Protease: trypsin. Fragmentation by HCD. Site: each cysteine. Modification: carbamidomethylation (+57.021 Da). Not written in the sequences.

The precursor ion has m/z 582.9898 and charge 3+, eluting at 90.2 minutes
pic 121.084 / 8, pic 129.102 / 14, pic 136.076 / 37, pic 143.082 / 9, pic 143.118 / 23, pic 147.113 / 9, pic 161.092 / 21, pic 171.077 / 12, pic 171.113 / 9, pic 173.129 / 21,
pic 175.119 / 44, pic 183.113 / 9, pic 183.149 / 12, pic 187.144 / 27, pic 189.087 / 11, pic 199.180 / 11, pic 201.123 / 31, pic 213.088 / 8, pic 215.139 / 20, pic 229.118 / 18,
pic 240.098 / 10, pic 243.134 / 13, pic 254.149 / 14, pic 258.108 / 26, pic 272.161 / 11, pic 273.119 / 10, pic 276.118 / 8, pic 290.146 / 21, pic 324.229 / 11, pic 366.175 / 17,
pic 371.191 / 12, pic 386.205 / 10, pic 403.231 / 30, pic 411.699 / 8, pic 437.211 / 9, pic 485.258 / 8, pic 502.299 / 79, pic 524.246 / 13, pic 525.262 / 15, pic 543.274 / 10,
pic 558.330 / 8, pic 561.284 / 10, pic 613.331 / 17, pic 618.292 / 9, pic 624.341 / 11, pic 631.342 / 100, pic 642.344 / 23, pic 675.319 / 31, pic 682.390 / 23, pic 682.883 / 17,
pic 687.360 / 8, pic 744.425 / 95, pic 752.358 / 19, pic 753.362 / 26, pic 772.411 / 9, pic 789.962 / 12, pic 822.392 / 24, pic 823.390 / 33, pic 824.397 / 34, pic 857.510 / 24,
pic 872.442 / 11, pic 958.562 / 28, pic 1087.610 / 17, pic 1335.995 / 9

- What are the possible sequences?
  STSLATVETLLEVLDR (prob. 99%)

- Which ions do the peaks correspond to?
  y1 175.119 | y2 290.146 | y3 403.231 | y4 502.299 | y5 631.342 | y6 744.425 | y7 857.510 | y8 958.562 | y9 1087.610 | b2 189.087 | b3 276.118 | b6 561.284 | y2-NH3 273.119 | y3-NH3 386.205 | y5-H2O 613.331 | b2-H2O 171.077 | b3-H2O 258.108 | b4-H2O 371.191 | b6-H2O 543.274 | b7-H2O 642.344 | b9-H2O 872.442 | a2 161.092 | internal SL-CO 173.129 | internal SL-H2O 183.113 | internal TL-CO 187.144 | internal SL 201.123 | internal TL 215.139 | internal LE 243.134 | internal SLA-H2O 254.149 | internal SLA 272.161
Probably co-isolated: DLHASLDAVFGGNWNK (3+, m/z 581.96): y1 147.113 | b2 229.118 | b3 366.175 | b5 524.246 | y6 675.319 | b7 752.358 | y7 822.392 | b8 823.390